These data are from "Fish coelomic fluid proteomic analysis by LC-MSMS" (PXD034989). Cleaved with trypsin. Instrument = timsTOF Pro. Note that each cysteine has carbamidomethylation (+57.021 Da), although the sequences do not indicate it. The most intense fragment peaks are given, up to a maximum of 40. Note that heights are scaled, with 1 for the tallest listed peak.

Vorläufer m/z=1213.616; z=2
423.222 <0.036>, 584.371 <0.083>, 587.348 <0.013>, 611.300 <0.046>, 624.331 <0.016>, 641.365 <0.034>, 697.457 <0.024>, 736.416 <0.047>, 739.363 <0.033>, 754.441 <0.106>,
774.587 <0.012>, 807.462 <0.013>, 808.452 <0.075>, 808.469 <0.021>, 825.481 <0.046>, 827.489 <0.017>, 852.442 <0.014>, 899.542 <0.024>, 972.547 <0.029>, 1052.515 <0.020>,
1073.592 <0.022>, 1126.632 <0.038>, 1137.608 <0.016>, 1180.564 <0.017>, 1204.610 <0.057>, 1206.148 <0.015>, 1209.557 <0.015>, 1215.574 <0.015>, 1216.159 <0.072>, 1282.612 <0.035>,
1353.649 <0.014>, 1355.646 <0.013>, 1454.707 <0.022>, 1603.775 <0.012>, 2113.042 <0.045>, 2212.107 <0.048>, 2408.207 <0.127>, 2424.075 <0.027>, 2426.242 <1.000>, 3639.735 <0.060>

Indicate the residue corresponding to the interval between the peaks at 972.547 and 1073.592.
Gap 101.045: threonine (T), residue mass 101.048.

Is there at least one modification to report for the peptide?
Modifications to report: none.

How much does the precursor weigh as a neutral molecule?
Taking the proton mass 1.00728 off the m/z and then multiplying by 2 gives 2425.217 Da.

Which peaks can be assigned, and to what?
423.222 → y3 +FEK
611.300 → y5 +ST
739.363 → y6 +Q
852.442 → y7 +L
1052.515 → y9 +EA
1282.612 → y11 +TE
1353.649 → y12 +A
1454.707 → y13 +T
2113.042 → y19
2212.107 → y20 +V
641.365 → b6
754.441 → b7 +L
825.481 → b8 +A
972.547 → b9 +F
1073.592 → b10 +T
624.331 → b6-NH3
807.462 → b8-H2O
808.452 → b8-NH3
1126.632 → b11-H2O
1204.610 → prec-H2O++
2426.242 → prec

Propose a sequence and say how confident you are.
  TLVVNNLAFTATEEALQSTFEK	almost certain, 99%

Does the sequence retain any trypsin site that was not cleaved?
No site was missed.